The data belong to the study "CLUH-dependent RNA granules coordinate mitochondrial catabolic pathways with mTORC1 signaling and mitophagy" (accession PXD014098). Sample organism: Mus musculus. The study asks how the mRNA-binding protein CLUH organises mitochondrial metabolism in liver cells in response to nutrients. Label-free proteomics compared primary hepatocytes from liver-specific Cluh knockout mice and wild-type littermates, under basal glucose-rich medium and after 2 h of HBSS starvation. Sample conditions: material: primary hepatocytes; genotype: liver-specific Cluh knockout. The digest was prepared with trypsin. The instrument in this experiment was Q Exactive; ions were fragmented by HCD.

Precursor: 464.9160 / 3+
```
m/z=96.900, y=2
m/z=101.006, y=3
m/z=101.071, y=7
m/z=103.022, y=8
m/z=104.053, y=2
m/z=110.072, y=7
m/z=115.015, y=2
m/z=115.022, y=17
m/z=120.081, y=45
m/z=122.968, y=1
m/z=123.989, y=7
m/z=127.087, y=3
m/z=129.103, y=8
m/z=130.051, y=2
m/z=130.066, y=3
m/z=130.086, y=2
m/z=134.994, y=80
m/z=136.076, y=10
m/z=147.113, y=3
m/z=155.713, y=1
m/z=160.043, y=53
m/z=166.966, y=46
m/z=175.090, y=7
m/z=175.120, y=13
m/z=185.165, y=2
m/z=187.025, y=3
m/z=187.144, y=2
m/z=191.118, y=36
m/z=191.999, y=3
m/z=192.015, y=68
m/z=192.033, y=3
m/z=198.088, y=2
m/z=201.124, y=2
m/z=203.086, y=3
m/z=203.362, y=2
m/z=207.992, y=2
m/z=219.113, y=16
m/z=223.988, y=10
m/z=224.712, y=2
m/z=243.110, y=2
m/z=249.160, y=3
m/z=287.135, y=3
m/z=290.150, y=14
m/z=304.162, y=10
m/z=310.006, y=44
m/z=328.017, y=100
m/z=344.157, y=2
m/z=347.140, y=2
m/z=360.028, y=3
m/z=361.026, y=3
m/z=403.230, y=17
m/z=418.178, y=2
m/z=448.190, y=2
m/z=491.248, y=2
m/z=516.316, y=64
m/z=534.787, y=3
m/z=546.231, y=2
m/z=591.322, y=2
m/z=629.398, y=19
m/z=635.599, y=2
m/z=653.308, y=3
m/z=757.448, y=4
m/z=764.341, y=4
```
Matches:
* AFAMTNQILVER, probability 0.99
Modified residues: none
Monoisotopic mass: 1391.7231 Da
Precursor error: +2.2 ppm
Protein match: Carbamoyl-phosphate synthase [ammonia], mitochondrial (Cps1, Q8C196)
Protein positions: 613-624
Protein's organism: Mus musculus
Precursor neutral mass: 1391.726 Da
Order not fixed by the main ion series: A1-F2, M4-Q7
Identified fragments:
- 516.32: y4+
- 120.08: imm(F)
- 191.12: a2+
- 629.40: y5+
- 403.23: y3+
- 219.11: b2+
- 290.15: b3+
- 175.12: y1+
- 304.16: y2+
- 101.07: imm(Q)
- 764.34: b7+
- 287.14: y2-NH3+
- 104.05: imm(M)
- 344.16: int. TNQ
- 418.18: int. AMTN
- 347.14: int. MTN